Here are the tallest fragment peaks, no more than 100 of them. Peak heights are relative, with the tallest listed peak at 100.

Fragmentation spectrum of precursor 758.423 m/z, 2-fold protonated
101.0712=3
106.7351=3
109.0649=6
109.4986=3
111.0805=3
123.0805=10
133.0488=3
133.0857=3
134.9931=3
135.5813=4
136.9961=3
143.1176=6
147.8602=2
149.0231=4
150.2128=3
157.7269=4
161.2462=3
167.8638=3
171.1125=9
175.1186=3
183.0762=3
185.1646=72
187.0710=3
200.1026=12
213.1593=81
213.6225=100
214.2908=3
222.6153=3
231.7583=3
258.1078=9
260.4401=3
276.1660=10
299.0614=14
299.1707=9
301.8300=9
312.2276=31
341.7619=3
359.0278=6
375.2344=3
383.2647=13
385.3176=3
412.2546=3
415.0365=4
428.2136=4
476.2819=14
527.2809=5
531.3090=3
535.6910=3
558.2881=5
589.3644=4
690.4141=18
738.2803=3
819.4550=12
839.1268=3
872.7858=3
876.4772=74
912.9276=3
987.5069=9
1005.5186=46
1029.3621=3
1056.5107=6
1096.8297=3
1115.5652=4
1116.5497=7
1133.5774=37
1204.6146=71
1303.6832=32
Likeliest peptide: VIVAQEGETITVTR (confidence 0.99)
PTMs: none
Formula: C65H114N18O23
Calculated mass: 1514.8304 Da
Share of listed intensity explained: 71%
Backbone bonds with an ion: 12 of 13
Source protein: Large ribosomal subunit protein uL6 (rplF, P73306)
Protein positions: 41-54
Organism: Synechocystis sp.
Observed mass: 1514.831 Da
Residues the ladder does not order: V1-I2
Peak identities: Imm-Q at 101.0712 | int. VA-CO at 143.1176 | int. VA at 171.1125 | y1 at 175.1186 | a2 at 185.1646 | int. EG at 187.0710 | int. AQ at 200.1026 | b2 at 213.1593 | int. QE at 258.1078 | y2 at 276.1660 | int. VAQ at 299.1707 | b3 at 312.2276 | y3 at 375.2344 | b4 at 383.2647 | int. IVAQ at 412.2546 | int. VAQE at 428.2136 | y4 at 476.2819 | y10-H2O(2+) at 558.2881 | y5 at 589.3644 | y6 at 690.4141 | y7 at 819.4550 | y8 at 876.4772 | y9-H2O at 987.5069 | y9 at 1005.5186 | y10-H2O at 1115.5652 | y10-NH3 at 1116.5497 | y10 at 1133.5774 | y11 at 1204.6146 | y12 at 1303.6832

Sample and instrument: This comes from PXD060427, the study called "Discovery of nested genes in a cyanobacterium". Organism of origin: Synechocystis sp. PCC 6803. Recorded for this sample: strain: PCC 6803 wild type; material: cells; genotype: wild type carrying rhamnose-inducible FLAG-tagged protein plasmid; medium: CD medium, high-density cultivation; time: 24 h after rhamnose induction; extract: anti-FLAG co-immunoprecipitation eluate. Digestion: trypsin. Source instrument: Q Exactive HF. Multiply charged fragments may be listed at their singly charged m/z, since the data were charge-deconvoluted.